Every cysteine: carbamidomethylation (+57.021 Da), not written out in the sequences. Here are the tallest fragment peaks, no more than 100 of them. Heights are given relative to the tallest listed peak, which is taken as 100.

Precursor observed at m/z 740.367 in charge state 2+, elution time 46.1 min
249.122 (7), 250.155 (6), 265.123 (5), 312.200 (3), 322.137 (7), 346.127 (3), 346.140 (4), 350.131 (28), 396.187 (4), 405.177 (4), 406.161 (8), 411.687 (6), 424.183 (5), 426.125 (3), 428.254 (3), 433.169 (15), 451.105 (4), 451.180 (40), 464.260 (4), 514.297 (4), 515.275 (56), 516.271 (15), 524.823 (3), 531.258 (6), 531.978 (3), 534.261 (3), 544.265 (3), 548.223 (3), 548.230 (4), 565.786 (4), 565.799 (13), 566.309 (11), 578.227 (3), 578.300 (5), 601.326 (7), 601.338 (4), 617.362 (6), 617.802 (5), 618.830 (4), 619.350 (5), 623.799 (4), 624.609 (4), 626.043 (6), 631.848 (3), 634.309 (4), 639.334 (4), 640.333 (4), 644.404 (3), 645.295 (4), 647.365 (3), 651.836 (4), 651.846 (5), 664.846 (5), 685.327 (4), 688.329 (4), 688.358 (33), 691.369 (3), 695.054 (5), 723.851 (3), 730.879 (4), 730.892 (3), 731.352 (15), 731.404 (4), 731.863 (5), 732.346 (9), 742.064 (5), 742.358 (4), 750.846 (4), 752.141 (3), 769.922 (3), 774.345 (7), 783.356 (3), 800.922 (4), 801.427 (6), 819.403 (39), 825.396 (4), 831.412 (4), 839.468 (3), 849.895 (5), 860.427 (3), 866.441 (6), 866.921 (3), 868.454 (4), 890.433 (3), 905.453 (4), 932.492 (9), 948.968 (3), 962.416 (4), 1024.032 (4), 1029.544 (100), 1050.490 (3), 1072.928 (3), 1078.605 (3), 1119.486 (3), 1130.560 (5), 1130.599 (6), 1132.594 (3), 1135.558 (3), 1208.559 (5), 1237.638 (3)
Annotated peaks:
- int FT, 249.122
- a3+, 322.137
- b3+, 350.131
- b4-H2O+, 433.169
- b4+, 451.180
- y4+, 514.297
- y9++, 515.275
- b5+, 548.230
- y10++, 565.799
- y5+, 601.326
- y11++, 639.334
- int PIMSSE, 645.295
- y12-NH3++, 688.329
- y6+, 688.358
- precursor-H2O++, 731.352
- b7-H2O+, 774.345
- y7+, 819.403
- y8+, 932.492
- y9+, 1029.544
- y10+, 1130.599
- b11+, 1208.559
Possible sequences:
  SDFTPIMSSEIPR [99%]
Molecular formula: C64H102N16O22S
Explained intensity: 54%
Bond coverage: 9 of 12
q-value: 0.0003
Protein: Butyrate:acetyl-CoA coenzyme A-transferase (NEF87_002311, A0ABY6HRH6)
Protein positions: 103-115
Species: Candidatus Lokiarchaeum
Observed mass: 1478.719 Da
Order taken from the database: S1-D2, E10-I11, P12-R13

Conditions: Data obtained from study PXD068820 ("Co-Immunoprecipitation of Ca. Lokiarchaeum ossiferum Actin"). Sample from Candidatus Lokiarchaeum ossiferum. Sample details: material: formaldehyde-crosslinked cell lysate; treatment: anti-Lokiactin antibody pull-down; extract: immunoprecipitation, on-bead digest. Peptides were produced with trypsin as the protease. The spectra were recorded on timsTOF HT.